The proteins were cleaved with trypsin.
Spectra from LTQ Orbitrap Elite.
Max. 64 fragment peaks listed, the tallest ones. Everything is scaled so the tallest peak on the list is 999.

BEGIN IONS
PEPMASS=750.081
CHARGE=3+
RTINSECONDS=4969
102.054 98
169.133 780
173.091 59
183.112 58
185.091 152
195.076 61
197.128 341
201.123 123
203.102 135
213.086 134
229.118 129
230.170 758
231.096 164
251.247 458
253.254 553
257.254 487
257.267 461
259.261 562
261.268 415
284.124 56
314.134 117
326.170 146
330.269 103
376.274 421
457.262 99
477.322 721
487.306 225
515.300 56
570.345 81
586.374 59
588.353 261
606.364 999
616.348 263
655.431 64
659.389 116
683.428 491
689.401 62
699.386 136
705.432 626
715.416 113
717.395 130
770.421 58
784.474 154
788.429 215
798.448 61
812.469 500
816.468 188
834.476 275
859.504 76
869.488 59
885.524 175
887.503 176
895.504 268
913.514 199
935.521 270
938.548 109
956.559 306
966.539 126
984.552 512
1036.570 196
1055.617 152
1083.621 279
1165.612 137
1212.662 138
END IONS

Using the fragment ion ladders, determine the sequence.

The precursor, m/z 750.081 with charge state 3+, has neutral mass 2247.221 Da.

From a start of water plus a proton (19.018), the y ions read from the C-terminal end:
y1 376.274: +357.256 = K(+229.16)
y2 477.322: +101.048 = T
y3 606.364: +129.042 = E
y4 705.432: +99.068 = V
y5 834.476: +129.044 = E
y6 935.521: +101.045 = T
y7 1036.570: +101.049 = T
y8 1165.612: +129.042 = E
Remaining mass between the last y ion and MH+: 1082.62 = an unresolved gap

b ions in order from the N-terminus, measured from a proton (1.007):
b2 197.128: +196.121 = a gap (could be P + V, in either order)
b3 326.170: +129.042 = E
b4 683.428: +357.258 = K(+229.16)
b5 812.469: +129.041 = E
b6 913.514: +101.045 = T
b7 984.552: +71.038 = A
b8 1083.621: +99.069 = V
b9 1212.662: +129.041 = E

Reading, N- to C-terminus: [gap 196.121]EK[TMT6plex]ETAVETTEVETK[TMT6plex] (unresolved stretches are given as masses).

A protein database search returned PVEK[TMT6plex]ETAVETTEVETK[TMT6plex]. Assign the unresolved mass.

196.121: PV, 196.121 by calculation
The whole peptide comes to 2247.225 Da, against 2247.221 measured.

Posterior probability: 0.99
Annotated peaks:
  102.054 imm. E
  169.133 a2
  173.091 internal TA
  185.091 internal TT-H2O
  197.128 b2
  201.123 internal VE-CO
  203.102 internal TT
  213.086 internal ET-H2O
  229.118 internal VE
  230.170 tag ion
  231.096 internal ET
  326.170 b3
  376.274 y1
  457.262 b6^2
  477.322 y2
  487.306 internal EK[TMT6plex]
  586.374 internal VEK[TMT6plex]
  588.353 y3-H2O
  606.364 y3
  616.348 internal EK[TMT6plex]E
  655.431 a4
  659.389 internal K[TMT6plex]ETA
  683.428 b4
  705.432 y4
  715.416 internal VEK[TMT6plex]E
  717.395 internal EK[TMT6plex]ET
  784.474 a5
  812.469 b5
  816.468 y5-H2O
  834.476 y5
  885.524 a6
  895.504 b6-H2O
  913.514 b6
  935.521 y6
  956.559 a7
  966.539 b7-H2O
  984.552 b7
  1036.570 y7
  1083.621 b8
  1165.612 y8
  1212.662 b9